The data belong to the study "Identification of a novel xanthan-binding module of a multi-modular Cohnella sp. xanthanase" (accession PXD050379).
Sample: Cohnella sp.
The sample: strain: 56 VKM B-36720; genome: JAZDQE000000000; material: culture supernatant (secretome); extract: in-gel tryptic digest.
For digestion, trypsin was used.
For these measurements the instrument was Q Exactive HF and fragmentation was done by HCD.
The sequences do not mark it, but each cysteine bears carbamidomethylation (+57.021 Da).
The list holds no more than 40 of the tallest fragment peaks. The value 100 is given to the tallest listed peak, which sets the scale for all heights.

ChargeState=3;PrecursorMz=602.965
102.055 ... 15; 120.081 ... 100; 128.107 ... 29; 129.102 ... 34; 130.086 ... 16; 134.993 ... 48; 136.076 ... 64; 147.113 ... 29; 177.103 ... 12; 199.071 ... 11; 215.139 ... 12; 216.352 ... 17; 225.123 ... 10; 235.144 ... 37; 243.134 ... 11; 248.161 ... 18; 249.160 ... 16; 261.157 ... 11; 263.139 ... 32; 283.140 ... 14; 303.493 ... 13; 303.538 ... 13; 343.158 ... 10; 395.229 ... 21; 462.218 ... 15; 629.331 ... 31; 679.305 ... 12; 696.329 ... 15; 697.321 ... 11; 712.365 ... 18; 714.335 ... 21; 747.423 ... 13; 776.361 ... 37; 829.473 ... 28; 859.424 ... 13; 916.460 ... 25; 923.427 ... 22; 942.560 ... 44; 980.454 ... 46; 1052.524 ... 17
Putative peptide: EKNEVNLGFM[Oxidation]SFFTK
Certainty: secure
PTMs: oxidation on M10 | Elemental formula: C82H123N19O25S | Share of listed intensity explained: 54% | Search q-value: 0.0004 | Protein match: Dihydrolipoyllysine-residue succinyltransferase component of 2-oxoglutarate dehydrogenase complex (odhB, A0ABT6TBZ3) | Precursor neutral mass: 1805.873 Da
Peak assignments:
120.081  F immonium
980.454  y8+
776.361  y6+
129.102  y1-H2O+
263.139  y4-NH3++
629.331  y5+
147.113  y1+
916.460  y8-CH4SO+
923.427  y7+
714.335  b6+
395.229  y3+
712.365  y6-CH4SO+
248.161  y2+
130.086  y1-NH3+
102.055  a1+
462.218  y7++
696.329  b6-H2O+
697.321  b6-NH3+
343.158  int NEV